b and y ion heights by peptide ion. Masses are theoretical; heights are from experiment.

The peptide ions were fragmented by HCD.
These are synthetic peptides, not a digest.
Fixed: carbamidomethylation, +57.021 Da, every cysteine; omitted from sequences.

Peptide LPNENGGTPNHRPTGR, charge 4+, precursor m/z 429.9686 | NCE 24
175.119=9 "y1"
312.170=41 "y8(3+)"
419.226=9 "y7(2+)"
454.230=7 "b4"
467.752=100 "y8(2+)"
495.911=9 "b14(3+)"
518.276=15 "y9(2+)"
535.261=46 "y15(3+)"
546.786=11 "y10(2+)"
575.297=14 "y11(2+)"
632.319=13 "y12(2+)"
682.315=8 "b7"

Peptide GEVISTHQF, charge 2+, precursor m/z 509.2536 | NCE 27
166.086=7 "y1"
187.071=58 "b2"
286.140=58 "b3"
294.145=6 "y2"
366.687=3 "y6(2+)"
399.224=7 "b4"
416.222=6 "y7(2+)"
431.204=15 "y3"
532.251=13 "y4"
619.283=100 "y5"
724.362=2 "b7"
732.367=80 "y6"
831.436=31 "y7"
852.421=3 "b8"

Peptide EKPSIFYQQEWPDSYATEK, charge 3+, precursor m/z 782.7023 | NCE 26
147.113=3 "y1"
258.145=4 "b2"
276.155=1 "y2"
377.203=4 "y3"
433.226=1 "b7(2+)"
442.230=1 "b4"
448.240=4 "y4"
455.711=31 "y8(2+)"
497.256=2 "b8(2+)"
548.751=10 "y9(2+)"
555.314=5 "b5"
561.285=2 "b9(2+)"
611.304=3 "y5"
625.806=4 "b10(2+)"
677.302=1 "y11(2+)"
698.336=8 "y6"
702.382=5 "b6"
718.846=3 "b11(2+)"
767.372=1 "b12(2+)"
813.362=8 "y7"
822.862=1 "y13(2+)"
865.445=5 "b7"
910.415=100 "y8"
1044.981=5 "y17(2+)"
1096.495=21 "y9"
1109.029=1 "y18(2+)"
1121.563=3 "b9"
1225.537=9 "y10"
1250.605=14 "b10"
1353.596=3 "y11"
1436.684=3 "b11"

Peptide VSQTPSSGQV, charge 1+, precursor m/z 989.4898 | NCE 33
187.108=1 "b2"
246.145=5 "y2"
303.166=2 "y3"
315.166=4 "b3"
390.198=4 "y4"
416.214=11 "b4"
477.230=4 "y5"
513.267=1 "b5"
574.283=100 "y6"
600.299=1 "b6"
675.331=14 "y7"
687.331=1 "b7"
744.352=2 "b8"
803.389=1 "y8"
872.411=2 "b9"
890.421=1 "y9"

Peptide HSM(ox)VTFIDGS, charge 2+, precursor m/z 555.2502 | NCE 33
106.050=39 "y1"
163.071=50 "y2"
225.098=12 "b2"
278.098=18 "y3"
286.628=22 "b5(2+)"
360.163=5 "b6(2+)"
372.134=17 "b3"
391.182=6 "y4"
416.705=2 "b7(2+)"
471.202=31 "b4"
538.251=2 "y5"
572.250=43 "b5"
719.318=100 "b6"
832.402=24 "b7"
947.429=17 "b8"
1004.451=2 "b9"

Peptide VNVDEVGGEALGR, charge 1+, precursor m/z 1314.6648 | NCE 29
175.119=11 "y1"
214.119=1 "b2"
232.140=3 "y2"
313.187=1 "b3"
345.224=3 "y3"
416.262=28 "y4"
428.214=5 "b4"
545.304=3 "y5"
557.257=7 "b5"
602.326=4 "y6"
656.325=6 "b6"
659.347=6 "y7"
713.346=1 "b7"
758.416=28 "y8"
770.368=2 "b8"
887.458=100 "y9"
899.411=6 "b9"
970.448=7 "b10"
1002.485=4 "y10"
1083.532=4 "b11"
1101.553=4 "y11"
1140.553=2 "b12"
1215.596=1 "y12"

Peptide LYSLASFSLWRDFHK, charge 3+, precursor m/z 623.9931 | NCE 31
147.113=9 "y1"
277.155=26 "b2"
284.172=5 "y2"
364.187=10 "b3"
431.240=6 "y3"
544.785=3 "y8(2+)"
546.267=2 "y4"
618.320=8 "y9(2+)"
661.836=17 "y10(2+)"
697.354=29 "y11(2+)"
702.368=5 "y5"
720.370=2 "b12(2+)"
753.896=15 "y12(2+)"
797.412=100 "y13(2+)"
878.944=18 "y14(2+)"
888.448=4 "y6"
1088.564=3 "y8"
1322.664=3 "y10"

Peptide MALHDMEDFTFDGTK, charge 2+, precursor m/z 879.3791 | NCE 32
147.113=31 "y1"
203.085=32 "b2"
248.160=11 "y2"
305.182=65 "y3"
316.169=10 "b3"
420.209=37 "y4"
453.228=26 "b4"
567.277=29 "y5"
568.255=29 "b5"
668.325=22 "y6"
699.295=14 "b6"
721.798=100 "y12(2+)"
778.340=15 "y13(2+)"
813.859=12 "y14(2+)"
815.393=35 "y7"
828.338=11 "b7"
930.420=20 "y8"
943.365=26 "b8"
1059.463=22 "y9"
1090.433=13 "b9"
1190.503=40 "y10"
1191.481=9 "b10"
1305.530=86 "y11"
1442.589=21 "y12"

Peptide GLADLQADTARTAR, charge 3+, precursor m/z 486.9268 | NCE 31
171.113=16 "b2"
175.119=3 "y1"
242.150=4 "b3"
246.156=1 "y2"
338.198=13 "y6(2+)"
347.204=1 "y3"
357.177=3 "b4"
395.712=2 "y7(2+)"
431.230=12 "y8(2+)"
495.260=21 "y9(2+)"
551.802=40 "y10(2+)"
609.315=45 "y11(2+)"
644.834=100 "y12(2+)"
675.390=2 "y6"
701.376=1 "y13(2+)"
790.417=1 "y7"
861.454=1 "y8"

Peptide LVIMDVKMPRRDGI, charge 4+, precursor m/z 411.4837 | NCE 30
132.102=1 "y1"
213.160=12 "b2"
326.244=1 "b3"
357.206=1 "y6(2+)"
357.875=4 "y9(3+)"
396.217=1 "y10(3+)"
422.727=7 "y7(2+)"
439.897=6 "y11(3+)"
460.251=1 "y4"
477.592=5 "y12(3+)"
486.774=18 "y8(2+)"
514.288=1 "b9(2+)"
536.308=28 "y9(2+)"
593.822=58 "y10(2+)"
659.342=100 "y11(2+)"
713.405=1 "y6"
715.884=13 "y12(2+)"